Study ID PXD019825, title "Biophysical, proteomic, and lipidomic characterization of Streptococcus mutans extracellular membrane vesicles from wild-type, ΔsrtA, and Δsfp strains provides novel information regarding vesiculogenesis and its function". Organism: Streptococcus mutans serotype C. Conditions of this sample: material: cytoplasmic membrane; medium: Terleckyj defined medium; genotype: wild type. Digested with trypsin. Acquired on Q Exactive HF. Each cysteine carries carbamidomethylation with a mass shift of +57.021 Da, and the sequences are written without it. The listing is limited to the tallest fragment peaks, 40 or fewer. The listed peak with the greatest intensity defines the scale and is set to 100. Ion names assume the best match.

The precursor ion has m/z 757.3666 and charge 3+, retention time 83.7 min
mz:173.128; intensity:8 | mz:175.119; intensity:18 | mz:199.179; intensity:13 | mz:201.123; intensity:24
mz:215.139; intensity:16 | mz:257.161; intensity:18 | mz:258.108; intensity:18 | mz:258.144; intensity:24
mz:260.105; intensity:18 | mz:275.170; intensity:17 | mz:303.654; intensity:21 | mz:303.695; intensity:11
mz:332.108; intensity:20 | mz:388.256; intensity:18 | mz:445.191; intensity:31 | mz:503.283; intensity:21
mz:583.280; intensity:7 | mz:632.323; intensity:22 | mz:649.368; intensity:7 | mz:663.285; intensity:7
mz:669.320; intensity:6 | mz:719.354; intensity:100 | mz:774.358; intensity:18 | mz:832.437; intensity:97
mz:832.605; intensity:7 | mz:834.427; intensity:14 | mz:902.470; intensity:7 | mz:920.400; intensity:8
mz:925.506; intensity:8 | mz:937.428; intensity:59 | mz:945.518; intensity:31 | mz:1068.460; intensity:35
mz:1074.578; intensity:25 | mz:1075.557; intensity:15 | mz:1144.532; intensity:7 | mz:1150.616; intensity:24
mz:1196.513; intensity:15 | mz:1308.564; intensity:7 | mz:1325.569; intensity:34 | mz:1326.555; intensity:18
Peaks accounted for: 275.170 y2 +QK, 388.256 y3 +I, 503.283 y4 +D, 632.323 y5 +E, 719.354 y6 +S, 832.437 y7 +I, 945.518 y8 +I, 1074.578 y9 +E, 774.358 b7, 937.428 b8 +Y, 1068.460 b9 +M, 1196.513 b10 +Q, 1325.569 b11 +E, 663.285 b11++, 257.161 y2-H2O, 258.144 y2-NH3, 583.280 b5-NH3, 669.320 b6-H2O, 920.400 b8-NH3, 173.128 internal-IS-CO, 201.123 internal-IS, 258.108 internal-QE, 260.105 internal-MQ, 332.108 internal-SED, 445.191 internal-ISED
First choice: KIDDQSSYMQEIISEDIQK
Conf.: 99%
Chemical formula: C96H156N24O37S
Calculated mass: 2269.0784 Da
Precursor error: -0.2 ppm
Bonds covered: 11 of 18
Protein: ATP-dependent Clp protease ATP-binding subunit ClpX (clpX, Q8DUI0)
Measured neutral mass: 2269.078 Da
Residues the ladder does not order: K1-S7, Q18-K19